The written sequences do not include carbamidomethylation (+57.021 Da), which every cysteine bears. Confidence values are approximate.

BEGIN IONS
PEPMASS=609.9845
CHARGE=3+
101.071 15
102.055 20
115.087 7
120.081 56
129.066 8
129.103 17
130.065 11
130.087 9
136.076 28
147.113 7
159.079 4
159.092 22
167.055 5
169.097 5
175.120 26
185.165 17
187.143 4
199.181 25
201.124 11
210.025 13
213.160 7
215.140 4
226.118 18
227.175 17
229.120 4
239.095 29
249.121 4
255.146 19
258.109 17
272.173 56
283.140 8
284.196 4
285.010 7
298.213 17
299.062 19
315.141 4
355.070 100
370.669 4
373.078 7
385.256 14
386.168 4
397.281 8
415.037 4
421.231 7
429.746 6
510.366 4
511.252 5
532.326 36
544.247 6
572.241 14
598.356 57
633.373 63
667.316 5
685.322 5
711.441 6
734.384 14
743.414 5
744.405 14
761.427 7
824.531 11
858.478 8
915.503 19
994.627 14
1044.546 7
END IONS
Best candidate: AGEQWIVEGPQTFIPR (secure, 99%)
Chemical formula: C84H126N22O24 | Calculated mass: 1826.9315 Da | Precursor error: +0.1 ppm | Explained intensity: 52% | Bond coverage: 14 of 15 | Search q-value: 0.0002 | Protein match: Major vault protein (Tb927.5.4460, Q57Z03) | Protein positions: 140-155 | Organism: Trypanosoma brucei | Residues the ladder does not order: A1-G2
Identified fragments:
| m/z | ion |
|---|---|
| 101.071 | a2 |
| 102.055 | imm E |
| 120.081 | imm F |
| 129.066 | b2 |
| 159.092 | imm W |
| 175.120 | y1 |
| 185.165 | internal IV-CO |
| 201.124 | internal VE-CO |
| 213.160 | internal IV |
| 226.118 | internal PQ |
| 229.120 | internal VE |
| 249.121 | internal TF |
| 255.146 | y2-NH3 |
| 258.109 | b3 |
| 272.173 | y2 |
| 283.140 | internal GPQ |
| 385.256 | y3 |
| 386.168 | b4 |
| 421.231 | y7-NH3^2 |
| 429.746 | y7^2 |
| 532.326 | y4 |
| 572.241 | b5 |
| 633.373 | y5 |
| 667.316 | b6-H2O |
| 685.322 | b6 |
| 743.414 | y6-H2O |
| 744.405 | y6-NH3 |
| 761.427 | y6 |
| 858.478 | y7 |
| 915.503 | y8 |
| 1044.546 | y9 |

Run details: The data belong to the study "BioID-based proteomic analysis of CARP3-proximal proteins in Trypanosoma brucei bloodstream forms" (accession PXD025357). Species of origin: Trypanosoma brucei. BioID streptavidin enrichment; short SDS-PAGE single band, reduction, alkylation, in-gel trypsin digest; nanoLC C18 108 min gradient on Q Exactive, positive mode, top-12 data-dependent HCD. Sample details: material: cells; time: bloodstream form. The protease here was trypsin. Note that the instrument was Q Exactive. Peaks come from MaxQuant's processed lists, in which most multiply charged fragments are given as 1+.